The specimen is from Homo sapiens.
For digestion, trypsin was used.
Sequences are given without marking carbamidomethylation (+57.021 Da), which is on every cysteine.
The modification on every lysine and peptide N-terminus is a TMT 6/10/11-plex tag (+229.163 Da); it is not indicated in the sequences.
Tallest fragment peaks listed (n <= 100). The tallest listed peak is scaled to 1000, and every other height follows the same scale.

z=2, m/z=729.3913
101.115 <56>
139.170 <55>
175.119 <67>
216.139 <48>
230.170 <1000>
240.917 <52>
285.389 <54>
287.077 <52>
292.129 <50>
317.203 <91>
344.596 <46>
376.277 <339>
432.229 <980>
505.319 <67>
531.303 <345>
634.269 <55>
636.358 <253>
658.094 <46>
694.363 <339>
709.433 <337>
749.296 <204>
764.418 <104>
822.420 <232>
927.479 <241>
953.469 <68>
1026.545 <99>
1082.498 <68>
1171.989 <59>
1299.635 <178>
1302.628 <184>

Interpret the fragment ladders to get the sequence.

The neutral mass is 1456.768 Da for the 2+ precursor at m/z 729.3913.

Series: y; read from: C-terminus; start: water plus a proton (19.018):
y1 376.277: +357.259 = K(+229.16)
y2 505.319: +129.042 = E
y3 636.358: +131.039 = M
y4 764.418: +128.060 = Q
y5 927.479: +163.061 = Y
y6 1026.545: +99.066 = V
Subtract the last y ion from the whole peptide (MH+): 431.23 = a gap, perhaps A + M, or D + S, after taking off the terminal +229.16

The b-ion series, read from the N-terminus, with a start of 1.007 (one proton):
b1 317.203: +316.196 = S with the terminal +229.16
b2 432.229: +115.026 = D
b3 531.303: +99.074 = V
b4 694.363: +163.060 = Y
b5 822.420: +128.057 = Q
b6 953.469: +131.049 = M
b7 1082.498: +129.029 = E
From: last b ion; to: whole peptide (MH+ - H2O); difference: 357.27 = K(+229.16)

The spectrum is assigned to SDVYQMEK, calculated mass 1456.764 Da.

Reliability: 99%
Interpreted peaks: 376.277 is y(1), 505.319 is y(2), 636.358 is y(3), 764.418 is y(4), 927.479 is y(5), 1026.545 is y(6), 317.203 is b(1), 432.229 is b(2), 531.303 is b(3), 694.363 is b(4), 822.420 is b(5), 953.469 is b(6), 1082.498 is b(7), 292.129 is internal-YQ, 230.170 is cleaved tag